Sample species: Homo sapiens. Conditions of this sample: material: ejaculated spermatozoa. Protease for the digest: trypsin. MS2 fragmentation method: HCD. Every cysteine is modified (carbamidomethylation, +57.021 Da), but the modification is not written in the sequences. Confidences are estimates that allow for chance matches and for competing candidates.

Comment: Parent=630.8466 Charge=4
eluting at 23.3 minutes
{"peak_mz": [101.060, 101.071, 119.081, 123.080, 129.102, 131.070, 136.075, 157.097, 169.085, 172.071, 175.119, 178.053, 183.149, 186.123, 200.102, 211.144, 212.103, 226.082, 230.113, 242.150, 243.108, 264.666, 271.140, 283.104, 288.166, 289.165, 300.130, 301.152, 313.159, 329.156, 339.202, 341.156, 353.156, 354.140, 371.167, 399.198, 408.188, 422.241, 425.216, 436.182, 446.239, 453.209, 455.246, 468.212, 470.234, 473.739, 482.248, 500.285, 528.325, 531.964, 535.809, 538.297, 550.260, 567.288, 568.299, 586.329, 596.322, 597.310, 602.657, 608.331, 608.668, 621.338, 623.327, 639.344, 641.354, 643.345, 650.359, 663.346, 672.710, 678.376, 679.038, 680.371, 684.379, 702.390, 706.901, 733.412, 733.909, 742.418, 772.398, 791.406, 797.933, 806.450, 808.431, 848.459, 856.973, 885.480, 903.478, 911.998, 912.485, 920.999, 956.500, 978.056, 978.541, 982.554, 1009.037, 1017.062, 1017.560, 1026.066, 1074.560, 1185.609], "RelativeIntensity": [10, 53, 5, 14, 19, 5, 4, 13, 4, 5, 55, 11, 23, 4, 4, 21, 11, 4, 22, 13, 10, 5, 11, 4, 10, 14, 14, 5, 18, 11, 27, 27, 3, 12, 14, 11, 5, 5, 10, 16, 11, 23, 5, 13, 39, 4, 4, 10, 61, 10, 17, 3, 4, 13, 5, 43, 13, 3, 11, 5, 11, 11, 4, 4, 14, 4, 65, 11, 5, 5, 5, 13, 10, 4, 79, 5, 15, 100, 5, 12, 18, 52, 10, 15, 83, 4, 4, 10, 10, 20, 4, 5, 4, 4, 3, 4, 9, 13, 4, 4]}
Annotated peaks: y1 +R 175.119 | y5 528.325 | y5^2 264.666 | y6 +D 643.345 | y9^2 +SLR 500.285 | y10^2 +A 535.809 | y11^2 +T 586.329 | y12^2 +Q 650.359 | y13^2 +L 706.901 | y14^2 +A 742.418 | y15^2 +Q 806.450 | y16^2 +T 856.973 | y17^2 +Q 920.999 | y19^2 +PL 1026.066 | y19^3 684.379 | b2 +VG 157.097 | b3 +N 271.140 | b4 +Q 399.198 | b5 +A 470.234 | b6 +P 567.288 | b7 +L 680.371 | b8 +Q 808.431 | y12-18^2 641.354 | y14-18^2 733.412 | y14-17^2 733.909 | y15-17^2 797.933 | y16-17^2 848.459 | y17-18^2 911.998 | y17-17^2 912.485 | y19-18^2 1017.062 | y19-17^2 1017.560 | b5-17 453.209 | b6-17 550.260 | b7-17 663.346 | b8-17 791.406 | a2 129.102 | int. GN 172.071 | int. PL-28 183.149 | int. QA 200.102 | int. PL 211.144 | int. QT-18 212.103 | int. QT 230.113 | int. LQ 242.150 | int. NQ 243.108 | int. GNQ 300.130 | int. TQA 301.152 | int. RDG 329.156 | int. PLQ 339.202 | int. GNQA 371.167 | int. PLQTQA 639.344 | imm(Q) 101.071
Candidate: VGNQAPLQTQALQTASLRDGPAKR
Confidence: near certain
Mass error: +0.2 ppm | Bonds covered: 17 of 23 | From protein: Actin-like protein 7A (ACTL7A, Q9Y615) | Protein positions: 17-40 | Organism: Homo sapiens | Measured neutral mass: 2519.357 Da